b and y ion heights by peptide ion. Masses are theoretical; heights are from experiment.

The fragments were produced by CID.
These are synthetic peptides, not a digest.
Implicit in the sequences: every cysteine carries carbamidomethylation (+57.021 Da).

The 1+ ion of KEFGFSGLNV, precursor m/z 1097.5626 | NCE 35
345.213:3% [y3]  402.235:2% [y4]  405.213:9% [b3]  462.235:17% [b4]  489.267:5% [y5]
609.303:35% [b5]  636.335:4% [y6]  693.357:9% [y7]  696.335:22% [b6]  753.357:11% [b7]
840.425:32% [y8]  866.441:94% [b8]  969.468:12% [y9]  980.484:100% [b9]

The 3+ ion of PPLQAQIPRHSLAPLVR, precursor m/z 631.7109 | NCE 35
194.139:1% [y3^2]  195.113:1% [b2]  274.187:1% [y2]  278.184:1% [y5^2]  308.197:4% [b3]
378.242:1% [y7^2]  387.271:5% [y3]  436.255:6% [b4]  446.772:3% [y8^2]  484.324:8% [y4]
501.298:22% [b9^2]  507.293:4% [b5]  524.822:3% [y9^2]  555.361:9% [y5]  573.349:41% [y10^2]
613.344:21% [b11^2]  635.351:1% [b6]  668.445:6% [y6]  669.886:6% [b12^2]  693.920:22% [y12^2]
705.404:24% [b13^2]  729.439:59% [y13^2]  748.435:11% [b7]  753.931:7% [b14^2]  755.477:10% [y7]
793.468:85% [y14^2]  810.473:23% [b15^2]  850.010:63% [y15^2]  860.007:28% [b16^2]  892.536:17% [y8]
898.536:100% [y16^2]  1001.589:2% [b9]  1048.637:1% [y9]  1138.648:1% [b10]  1145.690:1% [y10]
1225.680:1% [b11]  1409.801:1% [b13]

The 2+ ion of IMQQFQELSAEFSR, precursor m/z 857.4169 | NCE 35
245.132:1% [b2]  262.151:4% [y2]  373.190:7% [b3]  405.211:1% [y7^2]  409.219:31% [y3]
501.249:9% [b4]  533.762:1% [y9^2]  538.262:43% [y4]  609.299:46% [y5]  648.317:21% [b5]
671.325:2% [y11^2]  696.331:100% [y6]  735.355:54% [y12^2]  776.376:15% [b6]  800.875:15% [y13^2]
809.415:46% [y7]  905.419:20% [b7]  938.458:43% [y8]  1018.503:42% [b8]  1066.516:59% [y9]
1105.535:15% [b9]  1176.572:12% [b10]  1213.585:50% [y10]  1305.614:21% [b11]  1341.643:30% [y11]
1452.683:11% [b12]  1469.702:8% [y12]  1539.715:3% [b13]  1600.742:1% [y13]

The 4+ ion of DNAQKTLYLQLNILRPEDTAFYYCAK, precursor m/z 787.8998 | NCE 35
230.077:1% [b2]  271.126:1% [y4^2]  279.138:1% [b5^2]  301.114:2% [b3]  352.657:1% [y5^2]
378.181:3% [y3]  386.203:2% [b7^2]  426.191:9% [y6^2]  429.173:4% [b4]  467.735:2% [b8^2]
507.566:4% [y12^3]  512.234:2% [y8^2]  524.277:8% [b9^2]  541.244:20% [y4]  545.261:5% [y13^3]
557.268:4% [b5]  588.306:16% [b10^2]  595.672:23% [b15^3]  620.970:2% [y15^3]  628.023:4% [b16^3]
634.269:3% [y10^2]  644.848:20% [b11^2]  658.315:9% [b6]  658.664:9% [y16^3]  682.795:19% [y11^2]
701.351:14% [y17^3]  701.870:14% [b12^2]  704.307:30% [y5]  709.380:7% [b18^3]  739.045:14% [y18^3]
743.062:36% [b19^3]  758.412:52% [b13^2]  760.846:100% [y12^2]  766.741:26% [b20^3]  771.400:21% [b7]
793.400:2% [y19^3]  814.954:20% [b14^2]  815.764:21% [b21^3]  817.388:68% [y13^2]  851.376:59% [y6]
864.777:8% [y21^3]  870.118:12% [b22^3]  873.930:14% [y14^2]  893.005:34% [b15^2]  907.475:6% [y22^3]
922.413:14% [y7]  924.473:13% [b23^3]  930.951:51% [y15^2]  934.463:19% [b8]  941.531:45% [b16^2]
987.493:28% [y16^2]  1001.495:8% [b25^3]  1023.460:6% [y8]  1047.547:6% [b9]  1051.522:19% [y17^2]
1063.566:8% [b18^2]  1138.487:2% [y9]  1149.608:34% [b20^2]  1175.605:4% [b10]  1189.596:1% [y19^2]
1223.142:8% [b21^2]  1246.138:3% [y20^2]  1267.530:1% [y10]  1288.690:1% [b11]  1296.662:1% [y21^2]
1304.674:2% [b22^2]  1360.709:1% [y22^2]  1364.583:6% [y11]  1402.733:1% [b12]  1424.739:1% [y23^2]
1460.257:1% [y24^2]  1501.740:1% [b25^2]  1520.684:1% [y12]  1785.002:1% [b15]  1860.895:1% [y15]
1882.055:1% [b16]

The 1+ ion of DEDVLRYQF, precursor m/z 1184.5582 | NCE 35
360.104:2% [b3]  457.208:1% [y3]  459.172:1% [b4]  572.256:2% [b5]  613.309:5% [y4]
726.393:3% [y5]  728.357:10% [b6]  825.462:100% [y6]  891.421:2% [b7]  940.489:26% [y7]
1019.479:14% [b8]  1069.531:90% [y8]

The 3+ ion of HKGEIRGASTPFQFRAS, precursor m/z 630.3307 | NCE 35
266.161:4% [b2]  323.183:1% [b3]  333.188:1% [y3]  361.209:1% [b6^2]  378.195:1% [y6^2]
389.720:1% [b7^2]  425.238:1% [b8^2]  426.722:3% [y7^2]  452.225:3% [b4]  468.754:1% [b9^2]
477.246:1% [y8^2]  480.257:1% [y4]  519.278:4% [b10^2]  520.762:1% [y9^2]  556.280:1% [y10^2]
567.804:4% [b11^2]  584.791:10% [y11^2]  608.315:3% [y5]  641.339:1% [b12^2]  662.841:1% [y12^2]
705.368:2% [b13^2]  719.383:26% [y13^2]  721.410:1% [b6]  755.383:2% [y6]  778.902:1% [b14^2]
783.905:4% [y14^2]  812.416:100% [y15^2]  849.469:1% [b8]  852.436:6% [y7]  876.463:35% [y16^2]
892.471:1% [b16^2]  936.501:1% [b9]  953.484:1% [y8]  1037.549:1% [b10]  1040.516:1% [y9]
1111.553:1% [y10]  1168.575:1% [y11]  1281.670:1% [b12]

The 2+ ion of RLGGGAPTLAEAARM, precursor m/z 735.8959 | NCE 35
270.192:3% [b2]  305.177:1% [b7^2]  306.159:3% [y2]  327.214:5% [b3]  377.197:3% [y3]
381.202:3% [y7^2]  384.235:10% [b4]  412.243:6% [b9^2]  441.257:7% [b5]  448.234:35% [y4]
480.253:7% [y9^2]  512.283:20% [b11^2]  512.294:20% [b6]  544.282:2% [y11^2]  547.801:14% [b12^2]
572.793:5% [y12^2]  577.276:9% [y5]  583.320:4% [b13^2]  601.303:5% [y13^2]  609.347:9% [b7]
648.313:10% [y6]  661.370:100% [b14^2]  710.394:11% [b8]  761.397:6% [y7]  823.478:18% [b9]
862.445:4% [y8]  894.516:17% [b10]  959.498:16% [y9]  1023.558:47% [b11]  1030.535:6% [y10]
1087.556:3% [y11]  1094.595:10% [b12]  1144.578:6% [y12]  1165.632:14% [b13]  1201.599:10% [y13]
1314.683:11% [y14]  1321.734:1% [b14]

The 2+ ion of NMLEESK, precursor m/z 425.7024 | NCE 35
147.113:6% [y1]  234.145:12% [y2]  246.091:27% [b2]  303.161:1% [y5^2]  359.175:13% [b3]
363.187:6% [y3]  368.681:8% [y6^2]  488.217:3% [b4]  492.230:25% [y4]  605.314:100% [y5]
617.260:3% [b5]  704.292:28% [b6]  736.355:8% [y6]

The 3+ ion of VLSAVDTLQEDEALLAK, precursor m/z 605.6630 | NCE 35
213.160:8% [b2]  218.150:8% [y2]  258.181:6% [y5^2]  300.192:6% [b3]  331.234:16% [y3]
371.229:16% [b4]  380.216:54% [y7^2]  444.318:22% [y4]  444.737:22% [y8^2]  470.297:10% [b5]
508.767:12% [y9^2]  585.324:41% [b6]  644.398:13% [y6]  673.346:12% [y12^2]  686.372:16% [b7]
759.425:100% [y7]  799.456:15% [b8]  858.457:5% [y16^2]  888.467:17% [y8]  927.515:21% [b9]
1016.526:4% [y9]  1056.557:92% [b10]  1171.584:1% [b11]  1345.685:1% [y12]  1515.790:1% [y14]

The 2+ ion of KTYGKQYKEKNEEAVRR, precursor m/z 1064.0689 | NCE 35
393.213:2% [b3]  450.235:4% [b4]  501.278:29% [y8^2]  501.326:29% [y4]  578.330:49% [b5]
630.368:30% [y5]  706.388:4% [b6]  711.378:3% [y11^2]  759.411:9% [y6]  775.408:8% [y12^2]
839.455:25% [y13^2]  867.966:34% [y14^2]  869.452:27% [b7]  873.454:15% [y7]  949.498:46% [y15^2]
977.013:94% [b16^2]  997.547:41% [b8]  1000.021:54% [y16^2]  1001.549:68% [y8]  1126.589:47% [b9]
1130.591:14% [y9]  1254.684:31% [b10]  1258.686:13% [y10]  1368.727:10% [b11]  1421.750:18% [y11]
1497.770:69% [b12]  1549.808:9% [y12]  1626.812:33% [b13]  1697.849:2% [b14]  1734.925:2% [y14]
1796.918:10% [b15]  1953.019:100% [b16]

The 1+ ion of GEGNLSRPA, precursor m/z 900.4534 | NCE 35
343.209:1% [y3]  358.136:1% [b4]  430.241:2% [y4]  471.220:2% [b5]  543.325:6% [y5]
558.252:3% [b6]  657.368:1% [y6]  714.353:100% [b7]  714.389:100% [y7]  811.406:7% [b8]
843.432:1% [y8]